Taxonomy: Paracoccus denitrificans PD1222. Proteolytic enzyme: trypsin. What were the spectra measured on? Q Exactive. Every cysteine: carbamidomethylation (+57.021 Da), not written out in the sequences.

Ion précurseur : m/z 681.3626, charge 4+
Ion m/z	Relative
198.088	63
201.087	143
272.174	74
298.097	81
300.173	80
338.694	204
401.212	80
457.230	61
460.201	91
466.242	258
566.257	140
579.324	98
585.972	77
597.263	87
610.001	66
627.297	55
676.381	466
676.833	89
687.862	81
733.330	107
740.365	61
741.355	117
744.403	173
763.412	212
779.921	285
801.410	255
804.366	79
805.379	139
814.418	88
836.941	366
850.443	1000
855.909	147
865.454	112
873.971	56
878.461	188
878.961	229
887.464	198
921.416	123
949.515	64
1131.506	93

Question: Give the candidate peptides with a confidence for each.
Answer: LWCHPGLRPLSGLANTVSSPIGAYR (almost certain, 99%)

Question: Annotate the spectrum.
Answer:
m/z 850.443: y8
m/z 676.381: y6
m/z 836.941: b15(2+)
m/z 779.921: b14(2+)
m/z 466.242: y4
m/z 878.961: b16-NH3(2+)
m/z 763.412: y7
m/z 338.694: y6(2+)
m/z 887.464: b16(2+)
m/z 878.461: b16-H2O(2+)
m/z 744.403: b13(2+)
m/z 733.330: b6-H2O
m/z 579.324: y5
m/z 460.201: b3
m/z 597.263: b4
m/z 687.862: b12(2+)
m/z 298.097: CH internal
m/z 300.173: b2
m/z 272.174: a2
m/z 949.515: y9